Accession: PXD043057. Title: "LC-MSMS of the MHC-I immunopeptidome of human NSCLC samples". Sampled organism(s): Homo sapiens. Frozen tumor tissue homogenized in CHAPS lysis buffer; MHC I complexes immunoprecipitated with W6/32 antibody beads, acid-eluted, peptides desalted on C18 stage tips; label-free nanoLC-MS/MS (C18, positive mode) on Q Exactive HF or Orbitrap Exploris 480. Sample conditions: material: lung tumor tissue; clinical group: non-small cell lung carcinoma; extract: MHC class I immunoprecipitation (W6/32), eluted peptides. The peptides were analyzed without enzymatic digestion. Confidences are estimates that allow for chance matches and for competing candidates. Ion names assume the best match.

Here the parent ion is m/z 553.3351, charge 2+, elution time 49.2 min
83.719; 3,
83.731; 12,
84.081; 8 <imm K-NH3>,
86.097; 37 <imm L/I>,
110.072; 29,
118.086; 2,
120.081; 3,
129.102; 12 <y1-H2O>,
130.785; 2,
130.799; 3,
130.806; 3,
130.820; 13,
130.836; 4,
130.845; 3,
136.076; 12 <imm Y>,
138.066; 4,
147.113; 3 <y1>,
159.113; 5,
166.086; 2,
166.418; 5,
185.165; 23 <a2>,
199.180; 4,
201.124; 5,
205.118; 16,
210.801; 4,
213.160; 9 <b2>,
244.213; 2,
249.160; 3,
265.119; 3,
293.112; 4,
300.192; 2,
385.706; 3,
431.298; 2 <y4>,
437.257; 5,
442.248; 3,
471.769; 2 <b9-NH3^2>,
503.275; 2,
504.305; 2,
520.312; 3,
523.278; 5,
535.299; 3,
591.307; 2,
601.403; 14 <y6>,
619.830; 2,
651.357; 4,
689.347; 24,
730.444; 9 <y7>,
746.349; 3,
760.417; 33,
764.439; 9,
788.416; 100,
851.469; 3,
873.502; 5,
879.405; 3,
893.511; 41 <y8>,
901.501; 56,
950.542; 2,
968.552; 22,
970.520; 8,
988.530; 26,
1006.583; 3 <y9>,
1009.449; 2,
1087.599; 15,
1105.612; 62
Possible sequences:
  VLYEGIKVGK	99%
Calculated mass: 1104.6543 Da | Precursor mass error: +1.2 ppm | Cleavages seen: 6 of 9 | Observed mass: 1104.656 Da | Order not fixed by the main ion series: G5-I6, K7-G9